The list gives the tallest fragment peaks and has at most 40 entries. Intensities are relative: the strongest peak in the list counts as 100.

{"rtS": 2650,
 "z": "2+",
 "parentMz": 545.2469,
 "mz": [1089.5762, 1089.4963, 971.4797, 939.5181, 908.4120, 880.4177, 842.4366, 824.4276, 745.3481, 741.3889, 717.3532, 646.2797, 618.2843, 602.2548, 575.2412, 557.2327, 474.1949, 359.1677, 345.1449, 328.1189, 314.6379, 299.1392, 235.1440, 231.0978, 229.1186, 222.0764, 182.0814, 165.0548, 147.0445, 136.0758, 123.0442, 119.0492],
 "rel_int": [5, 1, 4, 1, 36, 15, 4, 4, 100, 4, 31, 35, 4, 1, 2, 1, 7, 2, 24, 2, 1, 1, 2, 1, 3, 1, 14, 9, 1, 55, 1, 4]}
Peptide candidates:
* RSDDTAVYY [99%]
Elemental formula: C47H68N12O18; Calculated mass: 1088.4775 Da; Matched intensity: 87%; Backbone bonds with an ion: 6 of 8; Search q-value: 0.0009; Neutral mass: 1088.479 Da
Peak assignments:
136.08 immonium Y
182.08 y1
314.64 b6-H2O++
345.14 y2
359.17 b3
474.19 b4
557.23 b5-H2O
575.24 b5
618.28 a6
646.28 b6
717.35 a7
745.35 b7
880.42 a8
908.41 b8

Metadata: The sample is from Homo sapiens. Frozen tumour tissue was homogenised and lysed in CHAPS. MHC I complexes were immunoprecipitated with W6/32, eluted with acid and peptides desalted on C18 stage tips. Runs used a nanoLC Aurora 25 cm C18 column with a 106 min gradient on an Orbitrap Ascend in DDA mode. Recorded for this sample: material: primary tumor tissue (colon); clinical group: colorectal adenocarcinoma; extract: HLA class I peptides (W6/32 immunoprecipitation). Keep in mind that nobody digested this sample with a protease before measuring it. The data come from Orbitrap Ascend.